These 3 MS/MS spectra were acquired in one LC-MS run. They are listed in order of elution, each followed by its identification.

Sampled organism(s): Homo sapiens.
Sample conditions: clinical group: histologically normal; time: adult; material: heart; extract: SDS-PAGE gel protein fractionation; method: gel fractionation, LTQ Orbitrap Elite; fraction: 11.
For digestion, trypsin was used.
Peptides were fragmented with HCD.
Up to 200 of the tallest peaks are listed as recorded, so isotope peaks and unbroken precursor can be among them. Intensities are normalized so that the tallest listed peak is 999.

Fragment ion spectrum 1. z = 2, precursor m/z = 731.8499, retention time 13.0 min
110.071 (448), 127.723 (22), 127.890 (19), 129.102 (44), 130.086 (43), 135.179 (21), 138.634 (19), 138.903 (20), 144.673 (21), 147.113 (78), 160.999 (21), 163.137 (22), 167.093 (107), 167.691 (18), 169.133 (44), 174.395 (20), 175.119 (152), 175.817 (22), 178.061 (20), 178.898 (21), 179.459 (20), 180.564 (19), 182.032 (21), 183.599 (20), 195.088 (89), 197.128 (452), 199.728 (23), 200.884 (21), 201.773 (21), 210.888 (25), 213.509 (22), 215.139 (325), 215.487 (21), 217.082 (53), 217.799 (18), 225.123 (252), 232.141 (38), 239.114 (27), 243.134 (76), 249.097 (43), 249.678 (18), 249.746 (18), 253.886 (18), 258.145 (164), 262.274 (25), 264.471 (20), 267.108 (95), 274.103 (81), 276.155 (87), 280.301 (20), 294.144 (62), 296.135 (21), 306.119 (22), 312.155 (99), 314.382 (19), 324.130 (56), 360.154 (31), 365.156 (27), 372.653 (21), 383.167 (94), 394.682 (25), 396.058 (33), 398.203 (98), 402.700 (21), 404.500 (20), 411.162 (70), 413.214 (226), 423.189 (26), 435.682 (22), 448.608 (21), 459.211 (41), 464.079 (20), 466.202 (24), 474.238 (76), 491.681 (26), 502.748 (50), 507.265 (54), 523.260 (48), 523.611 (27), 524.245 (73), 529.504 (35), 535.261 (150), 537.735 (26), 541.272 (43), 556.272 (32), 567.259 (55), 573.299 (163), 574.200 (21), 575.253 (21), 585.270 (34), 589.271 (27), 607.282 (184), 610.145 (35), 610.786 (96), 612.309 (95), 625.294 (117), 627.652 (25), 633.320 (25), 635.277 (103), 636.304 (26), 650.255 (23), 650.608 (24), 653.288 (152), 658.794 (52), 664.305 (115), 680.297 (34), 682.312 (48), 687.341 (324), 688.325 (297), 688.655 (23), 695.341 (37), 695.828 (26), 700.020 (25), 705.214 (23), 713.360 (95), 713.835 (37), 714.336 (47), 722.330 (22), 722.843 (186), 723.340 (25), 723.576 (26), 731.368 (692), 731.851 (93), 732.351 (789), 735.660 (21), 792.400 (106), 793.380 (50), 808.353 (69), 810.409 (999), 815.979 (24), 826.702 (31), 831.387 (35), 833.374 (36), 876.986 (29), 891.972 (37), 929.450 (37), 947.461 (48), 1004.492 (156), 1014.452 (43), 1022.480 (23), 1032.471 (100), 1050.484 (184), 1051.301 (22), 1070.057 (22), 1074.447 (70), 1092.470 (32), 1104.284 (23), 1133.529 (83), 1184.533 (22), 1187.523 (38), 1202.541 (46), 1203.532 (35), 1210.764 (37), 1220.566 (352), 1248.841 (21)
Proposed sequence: [+42.0106]-SLSEGHPTAQHEK
Certainty: confident
Elemental formula: C61H95N19O23
Observed mass: 1461.685 Da
Peak assignments:
- 810.409: y7
- 110.071: H immonium
- 1220.566: y11
- 215.139: a2
- 225.123: b2-H2O
- 413.214: y3
- 722.843: parent-H2O 2+
- 1050.484: b10
- 258.145: y2-H2O
- 1004.492: y9
- 653.288: b6
- 535.261: internal-PTAQH
- 625.294: a6
- 664.305: internal-PTAQHE
- 167.093: internal-GH-CO
- 792.400: y7-H2O
- 635.277: b6-H2O
- 1032.471: b10-H2O
- 312.155: b3-H2O
- 398.203: internal-PTAQ
- 610.786: y11 2+
- 267.108: internal-HE
- 713.360: y6
- 612.309: y5
- 731.851: parent 2+
- 195.088: internal-GH
- 276.155: y2
- 1133.529: y10
- 274.103: internal-SEG
- 147.113: y1
- 474.238: y8 2+
- 243.134: b2
- 524.245: y4-NH3
- 411.162: internal-SEGH
- 324.130: internal-EGH
- 217.082: internal-SE
- 658.794: b12 2+
- 793.380: y7-NH3
- 502.748: y9 2+
- 947.461: y8
- 523.260: y4-H2O
- 129.102: y1-H2O
- 249.097: internal-HE-H2O
- 541.272: y4
- 130.086: y1-NH3
- 459.211: b4
- 695.341: y6-H2O
- 929.450: y8-H2O
- 833.374: b8-H2O
- 585.270: b11-H2O 2+
- 239.114: internal-HE-CO
- 723.340: parent-H2O 2+ 13C
- 466.202: internal-AQHE
- 306.119: internal-EGH-H2O

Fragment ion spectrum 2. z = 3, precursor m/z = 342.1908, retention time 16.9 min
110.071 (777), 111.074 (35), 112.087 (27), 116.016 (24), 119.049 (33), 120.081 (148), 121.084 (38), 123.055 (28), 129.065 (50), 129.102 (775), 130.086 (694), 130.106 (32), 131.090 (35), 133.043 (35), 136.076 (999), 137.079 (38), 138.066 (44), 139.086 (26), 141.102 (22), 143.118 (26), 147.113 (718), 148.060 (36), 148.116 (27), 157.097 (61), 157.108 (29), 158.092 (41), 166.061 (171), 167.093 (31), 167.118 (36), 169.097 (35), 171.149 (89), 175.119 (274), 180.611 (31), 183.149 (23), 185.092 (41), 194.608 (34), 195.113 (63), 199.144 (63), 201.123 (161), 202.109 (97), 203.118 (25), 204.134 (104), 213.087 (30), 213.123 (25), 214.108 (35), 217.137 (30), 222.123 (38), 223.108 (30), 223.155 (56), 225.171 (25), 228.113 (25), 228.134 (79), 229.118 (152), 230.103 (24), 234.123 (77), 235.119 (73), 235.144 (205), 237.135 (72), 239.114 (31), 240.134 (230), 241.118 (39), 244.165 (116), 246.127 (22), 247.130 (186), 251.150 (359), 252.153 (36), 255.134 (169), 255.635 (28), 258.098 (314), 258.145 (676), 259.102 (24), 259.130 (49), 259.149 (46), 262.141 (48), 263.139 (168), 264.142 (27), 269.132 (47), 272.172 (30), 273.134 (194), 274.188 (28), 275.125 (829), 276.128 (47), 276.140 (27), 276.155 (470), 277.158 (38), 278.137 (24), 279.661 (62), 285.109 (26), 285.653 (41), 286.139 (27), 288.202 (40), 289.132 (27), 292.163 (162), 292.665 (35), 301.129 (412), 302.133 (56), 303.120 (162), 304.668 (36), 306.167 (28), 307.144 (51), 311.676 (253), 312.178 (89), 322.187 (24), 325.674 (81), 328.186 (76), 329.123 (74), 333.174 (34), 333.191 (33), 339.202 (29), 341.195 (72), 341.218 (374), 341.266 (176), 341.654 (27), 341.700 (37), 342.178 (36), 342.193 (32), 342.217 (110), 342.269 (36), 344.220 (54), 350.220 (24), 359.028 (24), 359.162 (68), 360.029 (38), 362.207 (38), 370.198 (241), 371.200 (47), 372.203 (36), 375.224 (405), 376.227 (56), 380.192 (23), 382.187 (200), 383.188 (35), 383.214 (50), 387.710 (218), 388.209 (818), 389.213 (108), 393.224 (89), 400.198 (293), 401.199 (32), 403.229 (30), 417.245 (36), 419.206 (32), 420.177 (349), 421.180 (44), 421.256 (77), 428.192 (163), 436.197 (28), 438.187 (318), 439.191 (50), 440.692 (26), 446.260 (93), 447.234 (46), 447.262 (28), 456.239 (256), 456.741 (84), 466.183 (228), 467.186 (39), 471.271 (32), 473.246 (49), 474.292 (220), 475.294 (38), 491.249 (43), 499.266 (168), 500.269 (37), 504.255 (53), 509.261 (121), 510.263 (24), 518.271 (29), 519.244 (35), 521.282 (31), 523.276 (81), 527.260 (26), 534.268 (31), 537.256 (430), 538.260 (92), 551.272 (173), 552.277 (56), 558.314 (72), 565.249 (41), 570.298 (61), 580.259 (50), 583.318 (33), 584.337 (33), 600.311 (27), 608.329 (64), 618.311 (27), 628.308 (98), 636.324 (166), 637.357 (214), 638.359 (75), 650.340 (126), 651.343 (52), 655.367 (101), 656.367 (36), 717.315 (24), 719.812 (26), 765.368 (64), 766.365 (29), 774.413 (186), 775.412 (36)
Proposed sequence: IHHYVVEK
Certainty: confident
Elemental formula: C48H73N13O12
Observed mass: 1023.551 Da
Peak assignments:
- 136.076: Y immonium
- 275.125: internal-HH
- 388.209: b3
- 110.071: H immonium
- 129.102: y1-H2O
- 147.113: y1
- 130.086: y1-NH3
- 258.145: y2-H2O
- 276.155: y2
- 537.256: internal-HHYV
- 301.129: internal-HY
- 375.224: y3
- 251.150: b2
- 438.187: internal-HHY
- 400.198: internal-HYV
- 456.239: y7 2+
- 370.198: b3-H2O
- 474.292: y4
- 387.710: y6 2+
- 637.357: y5
- 235.144: internal-YV-CO
- 273.134: internal-HY-CO
- 247.130: internal-HH-CO
- 774.413: y6
- 551.272: b4
- 263.139: internal-YV
- 499.266: internal-HYVV
- 201.123: internal-VE-CO
- 229.118: internal-VE
- 650.340: b5
- 389.213: b3 13C
- 538.260: internal-HHYV 13C
- 171.149: internal-VV-CO
- 456.741: y7 2+ 13C
- 325.674: b5 2+
- 523.276: a4
- 328.186: internal-VVE
- 638.359: y5 13C
- 199.144: internal-VV
- 223.155: a2
- 376.227: y3 13C
- 302.133: internal-HY 13C
- 552.277: b4 13C
- 651.343: b5 13C
- 439.191: internal-HHY 13C
- 259.130: y2-NH3
- 276.128: internal-HH 13C
- 371.200: b3-H2O 13C
- 447.234: y7-H2O 2+
- 259.149: y2-H2O 13C
- 491.249: internal-YVVE
- 137.079: Y immonium 13C
- 475.294: y4 13C
- 362.207: internal-YVV
- 277.158: y2 13C
- 500.269: internal-HYVV 13C
- 775.412: y6 13C
- 252.153: b2 13C
- 131.090: y1-NH3 13C
- 111.074: H immonium 13C
- 194.608: b3 2+
- 401.199: internal-HYV 13C
- 130.106: y1-H2O 13C
- 342.193: parent 3+
- 264.142: internal-YV 13C
- 148.116: y1 13C
- 276.140: b4 2+
- 213.123: y5 3+

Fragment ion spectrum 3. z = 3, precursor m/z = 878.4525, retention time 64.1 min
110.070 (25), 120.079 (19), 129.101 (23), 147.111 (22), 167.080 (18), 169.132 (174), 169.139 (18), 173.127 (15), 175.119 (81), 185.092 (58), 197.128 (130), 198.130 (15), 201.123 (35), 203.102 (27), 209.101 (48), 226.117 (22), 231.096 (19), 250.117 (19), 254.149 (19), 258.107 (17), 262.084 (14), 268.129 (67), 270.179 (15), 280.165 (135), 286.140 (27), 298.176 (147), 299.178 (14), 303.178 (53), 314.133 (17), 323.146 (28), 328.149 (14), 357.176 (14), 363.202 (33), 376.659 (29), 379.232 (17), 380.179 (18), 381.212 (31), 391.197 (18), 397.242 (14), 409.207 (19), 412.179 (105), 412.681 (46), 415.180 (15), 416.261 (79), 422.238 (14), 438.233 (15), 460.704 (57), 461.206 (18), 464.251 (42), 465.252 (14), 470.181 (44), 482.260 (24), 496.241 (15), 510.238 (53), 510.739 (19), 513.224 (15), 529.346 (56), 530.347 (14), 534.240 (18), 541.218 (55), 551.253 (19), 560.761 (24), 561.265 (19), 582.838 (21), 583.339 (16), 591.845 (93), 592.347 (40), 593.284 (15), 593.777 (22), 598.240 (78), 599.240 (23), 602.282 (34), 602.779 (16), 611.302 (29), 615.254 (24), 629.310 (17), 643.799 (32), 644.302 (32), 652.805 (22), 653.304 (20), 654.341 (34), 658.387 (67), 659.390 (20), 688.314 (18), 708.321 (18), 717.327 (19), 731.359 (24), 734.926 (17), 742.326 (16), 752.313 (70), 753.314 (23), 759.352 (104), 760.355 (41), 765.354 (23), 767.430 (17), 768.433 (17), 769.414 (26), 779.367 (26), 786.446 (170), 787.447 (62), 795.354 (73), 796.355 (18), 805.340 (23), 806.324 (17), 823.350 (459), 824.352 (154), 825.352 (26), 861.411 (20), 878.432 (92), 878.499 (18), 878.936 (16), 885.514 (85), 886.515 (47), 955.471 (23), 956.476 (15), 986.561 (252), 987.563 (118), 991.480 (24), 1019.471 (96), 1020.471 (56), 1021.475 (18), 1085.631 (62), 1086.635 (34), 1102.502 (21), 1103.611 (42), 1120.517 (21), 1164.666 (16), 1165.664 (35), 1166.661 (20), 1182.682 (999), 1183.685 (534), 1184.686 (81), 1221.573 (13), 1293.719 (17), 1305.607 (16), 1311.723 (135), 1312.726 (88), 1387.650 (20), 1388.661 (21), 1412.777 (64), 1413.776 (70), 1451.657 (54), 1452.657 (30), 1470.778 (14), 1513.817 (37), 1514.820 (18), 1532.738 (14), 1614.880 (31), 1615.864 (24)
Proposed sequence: AHNM[+15.9949]AGPGAPVTTTEPVTVQEILQR
Certainty: confident
Elemental formula: C112H185N33O38S
Observed mass: 2632.336 Da
Peak assignments:
- 1182.682: y10
- 1183.685: y10 13C
- 823.350: b9
- 986.561: y8
- 169.132: internal-PV-CO
- 786.446: y6
- 824.352: b9 13C
- 298.176: internal-PVT
- 1311.723: y11
- 280.165: internal-PVT-H2O
- 197.128: internal-PV
- 987.563: y8 13C
- 412.179: b9 2+
- 759.352: b9-CH4SO
- 1019.471: b11
- 591.845: y10 2+
- 1312.726: y11 13C
- 885.514: y7
- 1184.686: y10 13C2
- 175.119: y1
- 416.261: y3
- 598.240: b6
- 795.354: a9
- 752.313: b8
- 1413.776: y12 13C
- 658.387: y5
- 1412.777: y12
- 1085.631: y9
- 787.447: y6 13C
- 185.092: internal-TT-H2O
- 460.704: b10 2+
- 529.346: y4
- 1020.471: b11 13C
- 541.218: b5
- 1451.657: b15
- 510.238: b11 2+
- 303.178: y2
- 209.101: b2
- 886.515: y7 13C
- 412.681: b9 2+ 13C
- 470.181: b4
- 760.355: b9-CH4SO 13C
- 592.347: y10 2+ 13C
- 1513.817: y13
- 201.123: internal-VT
- 1165.664: y10-NH3
- 602.282: b13-H2O 2+
- 654.341: internal-PVTVQE
- 1086.635: y9 13C
- 1614.880: y14
- 1452.657: b15 13C
- 376.659: b8 2+
- 323.146: b3
- 203.102: internal-TT
- 825.352: b9 13C2
- 769.414: y6-NH3
- 110.070: H immonium
- 560.761: b12 2+
- 991.480: a11
- 753.314: b8 13C
- 599.240: b6 13C
- 955.471: b11-CH4SO
- 805.340: b9-H2O
- 226.117: internal-AGP
- 652.805: b14-H2O 2+
- 1120.517: b12
- 1102.502: b12-H2O
- 582.838: y10-H2O 2+
- 1388.661: b15-CH4SO 13C
- 1387.650: b15-CH4SO
- 653.304: b14-H2O 2+ 13C
- 659.390: y5 13C
- 1166.661: y10-NH3 13C
- 231.096: internal-TE
- 717.327: b15-H2O 2+
- 561.265: b12 2+ 13C
- 510.739: b11 2+ 13C
- 1021.475: b11 13C2
- 796.355: a9 13C
- 534.240: b6-CH4SO
- 1514.820: y13 13C
- 688.314: b8-CH4SO
- 461.206: b10 2+ 13C
- 258.107: internal-QE
- 768.433: y6-H2O
- 1293.719: y11-H2O
- 629.310: internal-PVTTTE
- 806.324: b9-NH3
- 602.779: b13-H2O 2+ 13C
- 1164.666: y10-H2O
- 583.339: y10-H2O 2+ 13C
- 173.127: internal-VT-CO
- 956.476: b11-CH4SO 13C
- 198.130: internal-PV 13C
- 513.224: a5
- 357.176: internal-VQE
- 397.242: internal-PVTV
- 262.084: internal-NM[+15.9949]
- 299.178: internal-PVT 13C
- 530.347: y4 13C
- 328.149: internal-TEP
- 422.238: internal-PGAPV
- 1221.573: b13